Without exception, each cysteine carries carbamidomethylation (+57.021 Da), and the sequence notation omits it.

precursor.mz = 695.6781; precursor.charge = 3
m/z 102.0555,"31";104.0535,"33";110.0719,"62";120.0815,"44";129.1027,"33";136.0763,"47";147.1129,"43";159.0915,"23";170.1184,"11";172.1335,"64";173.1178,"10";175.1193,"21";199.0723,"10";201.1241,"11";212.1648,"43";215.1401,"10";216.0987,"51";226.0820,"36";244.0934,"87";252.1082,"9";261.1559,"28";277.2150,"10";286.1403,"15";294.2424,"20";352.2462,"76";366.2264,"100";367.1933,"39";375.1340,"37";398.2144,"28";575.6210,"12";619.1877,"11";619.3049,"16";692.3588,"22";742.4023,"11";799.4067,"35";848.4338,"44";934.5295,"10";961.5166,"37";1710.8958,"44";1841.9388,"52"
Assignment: NEMLDVADHVLGVFFHNK (0.99)
Mods: none
Chemical formula: C94H141N25O27S
Mass error: -1.2 ppm
Matched intensity: 59%
Backbone bonds with an ion: 9 of 17
Protein: Structural maintenance of chromosomes protein (Tb05.6E7.170, Q57UB5)
Residues: 1150-1167
Precursor neutral mass: 2084.012 Da
Fragment matches:
102.0555  imm(E)
104.0535  imm(M)
110.0719  imm(H)
120.0815  imm(F)
129.1027  y1-H2O
147.1129  y1
216.0987  a2
226.0820  b2-H2O
244.0934  b2
252.1082  internal HN
261.1559  y2
286.1403  internal DVA
375.1340  b3
398.2144  y3
619.3049  b11++
692.3588  y5
799.4067  y14++
848.4338  y7
961.5166  y8
1710.8958  y15
1841.9388  y16

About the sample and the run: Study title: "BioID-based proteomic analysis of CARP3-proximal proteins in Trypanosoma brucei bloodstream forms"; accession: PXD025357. The sample was prepared from Trypanosoma brucei. Sample conditions: material: cells; time: bloodstream form. Protein cleavage by trypsin. Instrument | Q Exactive. Fragment peaks have been charge-reduced to 1+ wherever their charge could be determined.